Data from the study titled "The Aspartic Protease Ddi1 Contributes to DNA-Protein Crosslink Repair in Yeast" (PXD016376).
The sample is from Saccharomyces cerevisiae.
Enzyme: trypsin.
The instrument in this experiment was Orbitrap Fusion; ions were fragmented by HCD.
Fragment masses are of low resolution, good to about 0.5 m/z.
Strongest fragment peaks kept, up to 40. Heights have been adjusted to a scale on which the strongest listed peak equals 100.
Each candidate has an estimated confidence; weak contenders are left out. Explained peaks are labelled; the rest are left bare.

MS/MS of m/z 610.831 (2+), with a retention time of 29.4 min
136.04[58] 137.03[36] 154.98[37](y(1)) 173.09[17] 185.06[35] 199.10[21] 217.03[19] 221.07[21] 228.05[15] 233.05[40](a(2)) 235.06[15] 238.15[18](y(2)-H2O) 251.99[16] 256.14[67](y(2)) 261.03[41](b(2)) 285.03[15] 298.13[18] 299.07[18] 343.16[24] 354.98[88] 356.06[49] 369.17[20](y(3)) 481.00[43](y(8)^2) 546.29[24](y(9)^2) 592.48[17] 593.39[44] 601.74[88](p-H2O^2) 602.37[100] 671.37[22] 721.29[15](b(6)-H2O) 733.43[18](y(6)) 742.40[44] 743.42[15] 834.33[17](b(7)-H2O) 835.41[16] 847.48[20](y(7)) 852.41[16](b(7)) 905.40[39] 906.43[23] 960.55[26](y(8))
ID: EMLNHNLITK(+8.01)
Reliability: 99%
Alternative assignments: -
Modifications: a heavy SILAC label on K10 | Monoisotopic mass: 1219.6474 Da | Backbone bonds with an ion: 7 of 9 | Source protein: Succinate--CoA ligase [ADP-forming] subunit beta, mitochondrial (LSC2, P53312) | Location: 112-121 | Species: Saccharomyces cerevisiae